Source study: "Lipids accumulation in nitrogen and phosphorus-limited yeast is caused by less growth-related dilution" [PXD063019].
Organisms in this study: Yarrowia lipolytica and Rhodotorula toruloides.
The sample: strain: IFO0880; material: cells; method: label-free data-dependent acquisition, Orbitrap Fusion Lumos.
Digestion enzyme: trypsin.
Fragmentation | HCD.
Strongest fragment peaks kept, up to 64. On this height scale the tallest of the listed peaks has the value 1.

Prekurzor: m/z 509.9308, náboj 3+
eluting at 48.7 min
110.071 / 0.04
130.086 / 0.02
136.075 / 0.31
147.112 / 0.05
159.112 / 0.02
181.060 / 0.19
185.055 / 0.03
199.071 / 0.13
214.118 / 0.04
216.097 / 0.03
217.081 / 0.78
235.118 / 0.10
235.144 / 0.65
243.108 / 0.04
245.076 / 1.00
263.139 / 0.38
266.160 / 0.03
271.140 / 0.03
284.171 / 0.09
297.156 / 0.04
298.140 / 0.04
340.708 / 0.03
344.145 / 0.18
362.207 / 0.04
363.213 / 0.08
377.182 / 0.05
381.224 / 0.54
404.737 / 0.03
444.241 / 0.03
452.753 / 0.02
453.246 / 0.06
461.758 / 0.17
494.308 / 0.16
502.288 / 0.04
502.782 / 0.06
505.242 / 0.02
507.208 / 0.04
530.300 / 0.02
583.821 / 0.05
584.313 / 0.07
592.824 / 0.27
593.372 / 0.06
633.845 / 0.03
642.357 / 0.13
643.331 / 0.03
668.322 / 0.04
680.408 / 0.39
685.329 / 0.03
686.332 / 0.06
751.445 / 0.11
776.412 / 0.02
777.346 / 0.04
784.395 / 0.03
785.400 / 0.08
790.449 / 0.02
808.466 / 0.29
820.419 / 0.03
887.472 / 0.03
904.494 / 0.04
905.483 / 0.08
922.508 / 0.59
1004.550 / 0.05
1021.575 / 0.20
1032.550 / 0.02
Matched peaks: 147.112 = y1 +K; 284.171 = y2 +H; 381.224 = y3 +P; 494.308 = y4 +L; 593.372 = y5 +V; 680.408 = y6 +S; 340.708 = y6²⁺; 751.445 = y7 +A; 808.466 = y8 +G; 404.737 = y8²⁺; 922.508 = y9 +N; 461.758 = y9²⁺; 1021.575 = y10 +V; 592.824 = y11²⁺ +Y; 642.357 = y12²⁺ +V; 245.076 = b2 +DE; 344.145 = b3 +V; 507.208 = b4 +Y; 777.346 = b7 +VNG; 130.086 = y1-NH3; 266.160 = y2-H2O; 363.213 = y3-H2O; 790.449 = y8-H2O; 904.494 = y9-H2O; 905.483 = y9-NH3; 452.753 = y9-H2O²⁺; 453.246 = y9-NH3²⁺; 1004.550 = y10-NH3; 502.288 = y10-H2O²⁺; 502.782 = y10-NH3²⁺; 583.821 = y11-H2O²⁺; 584.313 = y11-NH3²⁺; 633.845 = y12-NH3²⁺; 217.081 = a2; 214.118 = internal VN; 216.097 = internal GAS; 235.118 = internal PH; 235.144 = internal VY-CO; 243.108 = internal NGA; 263.139 = internal VY; 271.140 = internal VNG; 362.207 = internal VYV; 377.182 = internal YVN; 110.071 = imm(H); 136.075 = imm(Y)
Potential peptides:
1) DEVYVNGASVLPHK | 99%
Modified residues: none
Formula: C68H106N18O22
Cleavages seen: 12 of 13
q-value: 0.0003
Source protein: mannose-1-phosphate guanylyltransferase (FGENESH: predicted gene_6.417, A0A061AYE4)
Location: 342-355
Taxon: Rhodotorula toruloides
Observed mass: 1526.771 Da
Residues the ladder does not order: D1-E2